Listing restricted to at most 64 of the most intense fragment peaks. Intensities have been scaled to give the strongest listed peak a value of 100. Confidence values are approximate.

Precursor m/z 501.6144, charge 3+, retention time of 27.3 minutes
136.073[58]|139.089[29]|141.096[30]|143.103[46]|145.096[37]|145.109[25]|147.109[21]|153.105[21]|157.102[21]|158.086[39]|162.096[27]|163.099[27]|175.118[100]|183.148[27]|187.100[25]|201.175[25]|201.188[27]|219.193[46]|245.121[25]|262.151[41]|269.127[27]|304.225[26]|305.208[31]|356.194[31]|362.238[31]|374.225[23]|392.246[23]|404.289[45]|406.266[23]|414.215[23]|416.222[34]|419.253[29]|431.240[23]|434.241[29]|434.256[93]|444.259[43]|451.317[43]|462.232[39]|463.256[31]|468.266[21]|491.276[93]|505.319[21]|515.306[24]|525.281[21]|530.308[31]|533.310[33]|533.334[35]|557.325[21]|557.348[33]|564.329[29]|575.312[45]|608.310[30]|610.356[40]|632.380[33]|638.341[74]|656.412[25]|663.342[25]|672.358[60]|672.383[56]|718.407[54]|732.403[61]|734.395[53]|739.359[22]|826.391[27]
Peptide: [iTRAQ8plex]-EVAGGLPLAESR
Probability: 0.90
Alternatives: none in contention
Molecular formula: C58[13C]7H111N18[15N]O21 | Monoisotopic mass: 1501.8407 Da | Mass error: -12.9 ppm | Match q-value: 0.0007 | From protein: Transforming acidic coiled-coil-containing protein C-terminal domain-containing protein (TACC2, A0ABI7X3Z1) | Residues: 245-256 | Measured neutral mass: 1501.821 Da
Fragment assignments:
175.12 → y1+
434.26 → b1+
672.36 → y6+
718.41 → b5+
575.31 → y5+
262.15 → y2+
462.23 → y4+
533.33 → b2+
245.12 → y2-NH3+
515.31 → b2-H2O+
406.27 → a1+

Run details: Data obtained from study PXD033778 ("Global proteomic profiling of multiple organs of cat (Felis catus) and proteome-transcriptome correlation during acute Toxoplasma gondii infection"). Species: Felis catus. Recorded for this sample: time: 7 days post-infection. Protein cleavage by trypsin. Instrument | TripleTOF 5600.